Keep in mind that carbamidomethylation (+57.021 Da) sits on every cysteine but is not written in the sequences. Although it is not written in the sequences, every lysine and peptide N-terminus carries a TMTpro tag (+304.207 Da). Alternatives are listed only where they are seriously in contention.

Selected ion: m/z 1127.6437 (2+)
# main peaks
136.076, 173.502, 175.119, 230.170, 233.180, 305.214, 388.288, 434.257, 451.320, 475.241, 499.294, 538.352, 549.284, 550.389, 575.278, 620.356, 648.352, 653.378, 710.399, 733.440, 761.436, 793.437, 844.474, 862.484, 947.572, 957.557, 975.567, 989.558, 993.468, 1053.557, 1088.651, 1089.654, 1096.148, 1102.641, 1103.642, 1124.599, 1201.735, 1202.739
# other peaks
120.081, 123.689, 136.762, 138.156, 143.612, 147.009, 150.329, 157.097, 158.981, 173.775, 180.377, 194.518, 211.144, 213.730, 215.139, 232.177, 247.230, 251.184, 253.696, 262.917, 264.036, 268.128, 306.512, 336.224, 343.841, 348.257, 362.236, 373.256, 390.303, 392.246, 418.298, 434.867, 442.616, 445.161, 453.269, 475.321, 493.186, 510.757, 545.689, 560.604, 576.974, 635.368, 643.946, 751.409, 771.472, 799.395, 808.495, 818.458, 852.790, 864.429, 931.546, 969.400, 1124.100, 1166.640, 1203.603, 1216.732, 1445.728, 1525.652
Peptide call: EDVLTLLLPVM[Oxidation]GDSK
Certainty: very high, 99%
Formula: C88[13C]14H174N18[15N]4O31S; Precursor mass error: -2.6 ppm; Intensity explained: 64%; Backbone bonds with an ion: 12 of 14; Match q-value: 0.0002; Organism: Rattus norvegicus; Measured neutral mass: 2253.273 Da; Stretches of unproven order: P9-M11
Annotation: int. LP 211.144 | int. LT 215.139 | tag ion 305.214 | b1 434.257 | y1 451.320 | y2 538.352 | b2 549.284 | a3 620.356 | y3-H2O 635.368 | b3 648.352 | y3 653.378 | y4 710.399 | a4 733.440 | b4 761.436 | y5-CH4SO 793.437 | b5-H2O 844.474 | b5 862.484 | a6 947.572 | b6-H2O 957.557 | b6 975.567 | y7-CH4SO 989.558 | y7 1053.557 | b7 1088.651 | b7 M+1 1089.654 | y8-CH4SO 1102.641 | y8-CH4SO M+1 1103.642 | y8 1166.640 | b8 1201.735 | b8 M+1 1202.739

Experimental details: The material is from Rattus norvegicus. Recorded for this sample: material: whole brain. Proteins were proteolysed with trypsin. Instrument used: Orbitrap Fusion. Fragmentation used: HCD.